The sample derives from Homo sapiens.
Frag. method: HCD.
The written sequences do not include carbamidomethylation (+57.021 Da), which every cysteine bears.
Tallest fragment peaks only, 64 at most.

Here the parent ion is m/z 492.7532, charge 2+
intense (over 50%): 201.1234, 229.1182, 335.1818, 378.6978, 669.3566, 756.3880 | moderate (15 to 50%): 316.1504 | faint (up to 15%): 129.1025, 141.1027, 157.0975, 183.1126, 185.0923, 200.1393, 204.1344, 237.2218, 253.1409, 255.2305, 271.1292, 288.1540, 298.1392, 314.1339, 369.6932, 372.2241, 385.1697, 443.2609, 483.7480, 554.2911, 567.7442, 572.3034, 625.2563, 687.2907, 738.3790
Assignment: N(deam)ISPEAPAGK - very strong
Mods: deamidation on N1
Molecular formula: C42H69N11O16
Calculated mass: 983.4924 Da
Share of listed intensity explained: 96%
Backbone bonds with an ion: 6 of 9
Protein match: Uncharacterized protein C19orf44 (C19orf44, Q9H6X5)
Residues: 183-192
Protein's organism: Homo sapiens
Precursor neutral mass: 983.492 Da
Order not shown by the fragments: N1-I2, P7-A8, G9-K10
Fragment assignments: 129.1025 is y1-18, 157.0975 is internal SP-28, 185.0923 is internal SP, 201.1234 is a2, 204.1344 is y2, 229.1182 is b2, 288.1540 is a3, 298.1392 is b3-18, 314.1339 is internal SPE, 316.1504 is b3, 335.1818 is y7^2+, 369.6932 is y8-18^2+, 372.2241 is y4, 378.6978 is y8^2+, 385.1697 is internal SPEA, 443.2609 is y5, 483.7480 is prec-18^2+, 554.2911 is y6-18, 572.3034 is y6, 669.3566 is y7, 738.3790 is y8-18, 756.3880 is y8